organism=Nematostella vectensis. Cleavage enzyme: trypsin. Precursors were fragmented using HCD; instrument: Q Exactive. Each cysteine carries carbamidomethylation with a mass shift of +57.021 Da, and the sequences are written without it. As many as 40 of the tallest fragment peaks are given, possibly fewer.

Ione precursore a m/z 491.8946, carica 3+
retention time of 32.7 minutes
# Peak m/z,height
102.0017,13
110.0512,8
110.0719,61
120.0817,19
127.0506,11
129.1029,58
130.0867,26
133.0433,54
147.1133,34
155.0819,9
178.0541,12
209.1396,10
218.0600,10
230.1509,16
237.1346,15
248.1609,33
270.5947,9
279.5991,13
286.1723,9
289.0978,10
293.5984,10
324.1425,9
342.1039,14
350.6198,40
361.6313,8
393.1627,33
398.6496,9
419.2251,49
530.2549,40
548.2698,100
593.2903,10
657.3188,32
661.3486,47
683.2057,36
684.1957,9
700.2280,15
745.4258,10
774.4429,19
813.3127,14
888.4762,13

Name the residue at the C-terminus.
Lysine, written K.

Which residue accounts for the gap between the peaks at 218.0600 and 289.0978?
Measured gap 71.0378 versus residue mass 71.0371: a match to alanine (A).

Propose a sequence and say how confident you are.
CGACHNLIEGNTK
Confidence in the match: confident, 99%

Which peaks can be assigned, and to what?
110.07 = imm H | 129.10 = y1-H2O+ | 130.09 = y1-NH3+ | 133.04 = a1+ | 147.11 = y1+ | 218.06 = b2+ | 230.15 = y2-H2O+ | 248.16 = y2+ | 289.10 = b3+ | 293.60 = b5++ | 342.10 = b6-NH3++ | 350.62 = b6++ | 398.65 = b7-NH3++ | 419.23 = y4+ | 530.25 = y5-H2O+ | 548.27 = y5+ | 593.29 = y10++ | 657.32 = y12++ | 661.35 = y6+ | 683.21 = b6-NH3+ | 700.23 = b6+ | 774.44 = y7+ | 813.31 = b7+ | 888.48 = y8+